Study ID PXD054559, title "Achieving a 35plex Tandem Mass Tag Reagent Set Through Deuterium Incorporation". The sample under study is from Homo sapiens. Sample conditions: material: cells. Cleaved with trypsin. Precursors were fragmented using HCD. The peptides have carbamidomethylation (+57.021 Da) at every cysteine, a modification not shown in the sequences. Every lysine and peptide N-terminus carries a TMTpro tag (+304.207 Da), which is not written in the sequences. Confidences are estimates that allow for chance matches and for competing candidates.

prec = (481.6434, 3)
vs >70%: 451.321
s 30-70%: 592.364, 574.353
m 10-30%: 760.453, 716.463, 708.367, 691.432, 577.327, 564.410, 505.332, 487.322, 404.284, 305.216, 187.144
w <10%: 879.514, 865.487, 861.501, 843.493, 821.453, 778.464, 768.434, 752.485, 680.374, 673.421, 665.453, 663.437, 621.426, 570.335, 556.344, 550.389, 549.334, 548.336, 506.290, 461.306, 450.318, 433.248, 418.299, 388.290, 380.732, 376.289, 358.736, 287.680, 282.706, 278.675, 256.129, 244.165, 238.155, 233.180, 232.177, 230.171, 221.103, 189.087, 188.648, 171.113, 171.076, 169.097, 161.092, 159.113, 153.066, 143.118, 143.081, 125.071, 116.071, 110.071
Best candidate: VTSVSTLK [secure, 99%]
Mods: only the fixed ones; Molecular formula: C52[13C]14H117N11[15N]4O19; Theoretical neutral mass: 1441.9001 Da; Error: +5.7 ppm; Explained intensity: 64%; Bonds covered: 7 of 7; Source protein: Heat shock factor protein 1 (HSF1, Q00613); Protein positions: 119-126; Neutral mass: 1441.908 Da
Fragment ions: 161.09 -> internal TS-CO, 171.08 -> internal TS-H2O, 189.09 -> internal TS, 282.71 -> y2++, 305.22 -> cleaved tag, 376.29 -> a1, 404.28 -> b1, 451.32 -> y1, 487.32 -> b2-H2O, 505.33 -> b2, 564.41 -> y2, 574.35 -> b3-H2O, 592.36 -> b3, 663.44 -> a4, 665.45 -> y3, 673.42 -> b4-H2O, 691.43 -> b4, 752.49 -> y4, 760.45 -> b5-H2O, 778.46 -> b5, 861.50 -> b6-H2O, 879.51 -> b6